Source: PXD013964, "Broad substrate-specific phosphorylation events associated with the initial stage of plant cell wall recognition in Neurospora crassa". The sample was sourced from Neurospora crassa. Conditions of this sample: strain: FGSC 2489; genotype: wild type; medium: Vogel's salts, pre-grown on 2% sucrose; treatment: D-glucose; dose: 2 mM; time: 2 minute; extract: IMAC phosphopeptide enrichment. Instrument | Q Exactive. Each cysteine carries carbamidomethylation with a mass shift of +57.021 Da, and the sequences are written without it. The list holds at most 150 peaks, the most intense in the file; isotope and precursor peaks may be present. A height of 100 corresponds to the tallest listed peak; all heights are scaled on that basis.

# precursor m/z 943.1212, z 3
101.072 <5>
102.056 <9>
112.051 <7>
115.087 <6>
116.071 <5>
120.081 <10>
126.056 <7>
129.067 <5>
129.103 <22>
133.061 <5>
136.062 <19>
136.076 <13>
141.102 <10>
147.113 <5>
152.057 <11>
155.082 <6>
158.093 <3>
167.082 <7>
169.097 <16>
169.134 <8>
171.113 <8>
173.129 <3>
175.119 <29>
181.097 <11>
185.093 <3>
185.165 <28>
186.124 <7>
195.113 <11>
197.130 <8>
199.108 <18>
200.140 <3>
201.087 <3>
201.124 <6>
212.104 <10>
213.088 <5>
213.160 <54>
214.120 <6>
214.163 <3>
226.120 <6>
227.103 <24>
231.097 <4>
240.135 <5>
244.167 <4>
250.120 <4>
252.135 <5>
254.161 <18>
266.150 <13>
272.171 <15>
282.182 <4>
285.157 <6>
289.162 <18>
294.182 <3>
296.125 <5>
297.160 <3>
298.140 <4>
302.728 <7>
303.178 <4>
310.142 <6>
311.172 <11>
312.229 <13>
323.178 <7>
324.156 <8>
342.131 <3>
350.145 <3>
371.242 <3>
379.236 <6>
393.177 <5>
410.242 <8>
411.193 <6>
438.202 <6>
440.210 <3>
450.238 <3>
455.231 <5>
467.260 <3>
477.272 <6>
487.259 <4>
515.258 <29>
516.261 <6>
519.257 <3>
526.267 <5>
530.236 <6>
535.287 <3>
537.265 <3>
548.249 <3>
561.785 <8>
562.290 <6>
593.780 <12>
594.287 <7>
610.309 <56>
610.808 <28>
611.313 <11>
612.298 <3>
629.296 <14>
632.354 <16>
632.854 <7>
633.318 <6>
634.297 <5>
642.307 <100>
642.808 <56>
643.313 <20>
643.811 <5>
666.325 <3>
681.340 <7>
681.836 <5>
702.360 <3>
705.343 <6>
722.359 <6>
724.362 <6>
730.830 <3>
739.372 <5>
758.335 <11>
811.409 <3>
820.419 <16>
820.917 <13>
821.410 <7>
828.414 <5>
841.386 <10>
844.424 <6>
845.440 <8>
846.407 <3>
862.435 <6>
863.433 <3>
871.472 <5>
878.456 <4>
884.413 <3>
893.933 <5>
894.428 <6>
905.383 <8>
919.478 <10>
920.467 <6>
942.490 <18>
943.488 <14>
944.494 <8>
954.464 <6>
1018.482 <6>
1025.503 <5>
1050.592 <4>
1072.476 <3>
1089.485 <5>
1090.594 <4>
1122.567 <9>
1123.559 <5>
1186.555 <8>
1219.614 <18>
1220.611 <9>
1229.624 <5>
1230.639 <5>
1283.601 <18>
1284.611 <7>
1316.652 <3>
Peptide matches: {"VLVANSGPVNVST(+79.97)PEPPALM(+15.99)ENPENR": 0.65, "VLVANSGPVNVS(+79.97)TPEPPALM(+15.99)ENPENR": 0.20}
Observed mass: 2826.342 Da
Annotation, assuming the first: 642.307 [y11^2+], 642.808 [y11^2+ isotope], 610.309 [y11-CH4SO^2+], 213.160 [b2], 175.119 [y1], 515.258 [y4], 185.165 [a2], 610.808 [y11-CH4SO^2+ isotope], 643.313 [y11^2+ 2nd isotope], 1219.614 [y11-CH4SO], 289.162 [y2], 1283.601 [y11], 629.296 [y5], 266.150 [internal-PPA], 312.229 [b3], 593.780 [y10^2+], 611.313 [y11-CH4SO^2+ 2nd isotope], 758.335 [y6], 311.172 [internal-PVN], 841.386 [y7-CH4SO], 102.056 [Imm-E], 1220.611 [y11-CH4SO isotope], 1122.567 [y10-CH4SO], 561.785 [y10-CH4SO^2+], 1186.555 [y10], 905.383 [y7], 324.156 [internal-PEP], 410.242 [internal-PVNV], 594.287 [y10^2+ isotope], 1284.611 [y11 isotope], 379.236 [internal-PPAL], 954.464 [y8-CH4SO], 516.261 [y4 isotope], 285.157 [internal-VAN], 562.290 [y10-CH4SO^2+ isotope], 1123.559 [y10-CH4SO isotope], 1025.503 [y9-CH4SO], 526.267 [internal-PPALM(+15.99)], 643.811 [y11^2+ 3rd isotope], 282.182 [internal-PAL], 1050.592 [b11], 158.093 [y1-NH3], 1072.476 [y9-NH3], 214.163 [b2 isotope]